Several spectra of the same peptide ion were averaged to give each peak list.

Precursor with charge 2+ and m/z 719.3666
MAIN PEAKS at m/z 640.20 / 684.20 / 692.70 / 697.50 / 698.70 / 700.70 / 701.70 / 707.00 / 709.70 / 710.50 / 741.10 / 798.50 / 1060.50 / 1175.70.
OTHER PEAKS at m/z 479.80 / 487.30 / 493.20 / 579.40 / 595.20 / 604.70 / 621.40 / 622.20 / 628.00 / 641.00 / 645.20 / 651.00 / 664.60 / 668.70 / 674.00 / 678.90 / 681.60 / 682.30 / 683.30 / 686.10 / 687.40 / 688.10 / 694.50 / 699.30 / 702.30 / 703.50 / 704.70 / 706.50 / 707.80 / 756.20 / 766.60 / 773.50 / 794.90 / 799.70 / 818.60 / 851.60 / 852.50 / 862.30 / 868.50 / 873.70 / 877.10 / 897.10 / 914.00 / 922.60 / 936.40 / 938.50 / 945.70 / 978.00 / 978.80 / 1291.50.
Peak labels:
ion	m/z
y6	697.50
prec-H2O(2+)	710.50
y7	798.50
b6	741.10
b5	640.20
y10	1175.70
y9	1060.50
b11	1291.50
y8	945.70
b4	493.20
y4	487.30
Matches:
1. DFDDFTPLNLLK | firm
Modifications: none | Protein's organism: Schizosaccharomyces pombe

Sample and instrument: This one is from Schizosaccharomyces pombe. Fragmentation by CID. Low-resolution MS/MS; allow 0.5 m/z on fragment masses.